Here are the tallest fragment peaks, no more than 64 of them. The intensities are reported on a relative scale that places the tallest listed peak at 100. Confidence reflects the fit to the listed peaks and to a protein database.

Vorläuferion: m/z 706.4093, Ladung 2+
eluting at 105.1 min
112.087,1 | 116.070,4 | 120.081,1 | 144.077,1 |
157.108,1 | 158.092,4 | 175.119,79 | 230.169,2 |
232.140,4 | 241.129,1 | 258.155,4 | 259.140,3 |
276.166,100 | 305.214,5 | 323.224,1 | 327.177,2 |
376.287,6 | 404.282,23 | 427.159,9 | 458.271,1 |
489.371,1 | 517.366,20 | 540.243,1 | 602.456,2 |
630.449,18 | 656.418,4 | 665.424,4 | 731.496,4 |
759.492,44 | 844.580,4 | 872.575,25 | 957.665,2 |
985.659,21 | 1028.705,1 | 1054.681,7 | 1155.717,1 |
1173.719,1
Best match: [TMTpro]-VLIEILC[Trioxidation]TR 90%
Monoisotopic mass: 1410.8077 Da; Precursor mass error: -2.6 ppm; Backbone bonds with an ion: 8 of 8; Precursor neutral mass: 1410.804 Da; Residues the ladder does not order: none
Ion assignments:
* 112.087 = imm R-NH3
* 157.108 = y1-H2O
* 158.092 = y1-NH3
* 175.119 = y1
* 258.155 = y2-H2O
* 259.140 = y2-NH3
* 276.166 = y2
* 305.214 = tag ion
* 376.287 = a1
* 404.282 = b1
* 427.159 = y3
* 489.371 = a2
* 517.366 = b2
* 540.243 = y4
* 602.456 = a3
* 630.449 = b3
* 731.496 = a4
* 759.492 = b4
* 844.580 = a5
* 872.575 = b5
* 957.665 = a6
* 985.659 = b6

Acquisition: Biological source: Homo sapiens. The sample was digested using trypsin. Instrument used: Orbitrap Exploris 480. Fragmentation used: HCD.